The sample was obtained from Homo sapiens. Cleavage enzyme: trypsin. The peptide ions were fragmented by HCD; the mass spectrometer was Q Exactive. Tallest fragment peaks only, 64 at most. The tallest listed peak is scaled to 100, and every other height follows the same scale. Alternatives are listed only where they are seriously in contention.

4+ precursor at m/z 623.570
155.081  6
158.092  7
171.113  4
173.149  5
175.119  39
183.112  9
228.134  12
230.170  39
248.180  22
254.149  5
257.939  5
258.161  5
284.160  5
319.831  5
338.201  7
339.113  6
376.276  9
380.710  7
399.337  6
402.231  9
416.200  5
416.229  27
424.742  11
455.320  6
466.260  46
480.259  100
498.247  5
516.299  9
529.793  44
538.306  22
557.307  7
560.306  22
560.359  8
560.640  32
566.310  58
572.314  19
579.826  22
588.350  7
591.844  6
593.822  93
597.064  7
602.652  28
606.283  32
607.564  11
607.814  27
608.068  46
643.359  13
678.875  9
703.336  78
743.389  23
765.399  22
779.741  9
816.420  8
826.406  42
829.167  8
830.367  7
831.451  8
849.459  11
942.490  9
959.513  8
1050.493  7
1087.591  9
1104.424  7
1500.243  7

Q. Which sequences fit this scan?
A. (tmt)-RESTGAQVQVAGDM(ox)LPNSTER
Match confidence: probable
Could also be: none in contention

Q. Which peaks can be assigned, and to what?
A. 175.119 [y1 +R]; 606.283 [y5]; 703.336 [y6 +P]; 816.420 [y7 +L]; 258.161 [b2^2 +(tmt)-RE]; 380.710 [b5^2 +STG]; 831.451 [b6 +A]; 416.229 [b6^2]; 959.513 [b7 +Q]; 480.259 [b7^2]; 529.793 [b8^2 +V]; 593.822 [b9^2 +Q]; 643.359 [b10^2 +V]; 678.875 [b11^2 +A]; 158.092 [y1-NH3]; 743.389 [b5-NH3]; 942.490 [b7-NH3]; 607.564 [parent-CH4SO^4]; 171.113 [internal VA]; 228.134 [internal QV]; 230.170 [cleaved tag]; 607.814 [parent-CH4SO^4 M+1]; 608.068 [parent-CH4SO^4 M+2]

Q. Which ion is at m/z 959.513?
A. The ion at m/z 959.513 is b7, corresponding to the first 7 residues (RESTGAQ), charge 1+.

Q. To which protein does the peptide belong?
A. Poly(rC)-binding protein 1 (PCBP1, Q15365), residues 124 to 144 (other genes whose proteins hold it: 2).

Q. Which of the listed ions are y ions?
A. y1, y5, y6 and y7.

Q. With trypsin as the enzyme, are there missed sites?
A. 1: after R1.